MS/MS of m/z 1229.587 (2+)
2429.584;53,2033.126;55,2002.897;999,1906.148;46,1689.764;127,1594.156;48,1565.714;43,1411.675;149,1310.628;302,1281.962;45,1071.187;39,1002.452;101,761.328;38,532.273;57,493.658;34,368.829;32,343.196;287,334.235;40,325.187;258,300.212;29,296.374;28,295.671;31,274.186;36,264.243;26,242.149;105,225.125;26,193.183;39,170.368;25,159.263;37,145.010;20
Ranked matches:
1. QIDVDTVFEVEDENMILASYK [0.60]
Neutral mass: 2457.159 Da
Identified fragments:
| m/z | ion |
|---|---|
| 225.13 | b2-NH3 |
| 242.15 | b2 |
| 1411.68 | y12 |
| 2002.90 | y17 |

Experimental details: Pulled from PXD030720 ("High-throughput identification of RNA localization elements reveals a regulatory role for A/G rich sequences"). Origin (species): Mus musculus. Sample conditions: material: RNA pull-down eluate from differentiated neuronal cell lysate; extract: desthiobiotinylated RNA affinity purification. Peptides were produced with trypsin as the protease. The mass spectrometer was Q Exactive HF. Multiply charged fragments may be listed at their singly charged m/z, since the data were charge-deconvoluted.